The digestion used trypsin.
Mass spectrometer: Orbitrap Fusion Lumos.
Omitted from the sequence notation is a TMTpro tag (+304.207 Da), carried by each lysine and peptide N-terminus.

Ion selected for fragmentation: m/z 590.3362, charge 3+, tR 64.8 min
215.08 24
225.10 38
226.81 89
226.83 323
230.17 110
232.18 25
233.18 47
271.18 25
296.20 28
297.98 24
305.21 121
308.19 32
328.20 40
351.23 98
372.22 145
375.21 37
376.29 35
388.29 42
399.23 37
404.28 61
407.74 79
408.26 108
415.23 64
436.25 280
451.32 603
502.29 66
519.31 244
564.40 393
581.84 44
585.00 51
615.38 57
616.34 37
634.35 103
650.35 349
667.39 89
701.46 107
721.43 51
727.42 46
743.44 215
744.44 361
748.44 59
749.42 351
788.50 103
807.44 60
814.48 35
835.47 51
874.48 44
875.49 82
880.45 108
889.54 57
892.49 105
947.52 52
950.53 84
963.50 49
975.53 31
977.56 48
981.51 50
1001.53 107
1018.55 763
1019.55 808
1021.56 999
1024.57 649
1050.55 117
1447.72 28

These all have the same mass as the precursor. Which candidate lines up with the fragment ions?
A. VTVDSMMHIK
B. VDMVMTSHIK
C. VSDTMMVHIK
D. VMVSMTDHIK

It is B, VDMVMTSHIK. Count of matched b and y ions: 5 for A, 12 for B, 5 for C and 6 for D.

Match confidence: near certain
Peak annotations: 451.32 y1 | 564.40 y2 | 749.42 b4 | 650.35 b3 | 519.31 b2 | 305.21 tag ion | 880.45 b5 | 701.46 y3 | 788.50 y4 | 351.23 y3²⁺ | 404.28 b1 | 889.54 y5 | 721.43 a4 | 981.51 b6 | 963.50 b6-H2O | 376.29 a1